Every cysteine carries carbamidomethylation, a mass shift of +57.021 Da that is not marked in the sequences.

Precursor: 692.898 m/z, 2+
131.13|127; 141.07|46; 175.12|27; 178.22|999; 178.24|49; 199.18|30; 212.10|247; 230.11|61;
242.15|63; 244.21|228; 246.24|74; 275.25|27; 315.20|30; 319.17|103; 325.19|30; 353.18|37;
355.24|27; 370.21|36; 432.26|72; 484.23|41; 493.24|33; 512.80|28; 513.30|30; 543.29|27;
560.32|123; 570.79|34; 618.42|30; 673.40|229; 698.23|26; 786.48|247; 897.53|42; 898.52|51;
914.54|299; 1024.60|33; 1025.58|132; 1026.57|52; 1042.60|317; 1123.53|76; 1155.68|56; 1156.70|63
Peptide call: GTALQQLLQLSGR, 0.99
Modified residues: none
Bonds covered: 9 of 12
Assignments: y9 (1042.60), y8 (914.54), b3-H2O (212.10), y7 (786.48), y6 (673.40), y9-NH3 (1025.58), y5 (560.32), y3 (319.17), y4 (432.26), int(LQ) (242.15), b3 (230.11), y10 (1155.68), b2-H2O (141.07), int(LQQ) (370.21), y9-H2O (1024.60), b4-H2O (325.19), y9-H2O++ M+1 (513.30), y9-H2O++ (512.80), y1 (175.12), y5-NH3 (543.29)

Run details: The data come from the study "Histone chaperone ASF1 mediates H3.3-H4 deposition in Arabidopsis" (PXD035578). Sample species: Arabidopsis thaliana. Recorded for this sample: strain: Col-0; method: IP-MS, 140 min gradient, Orbitrap. The protease used was trypsin. Fragmentation = HCD.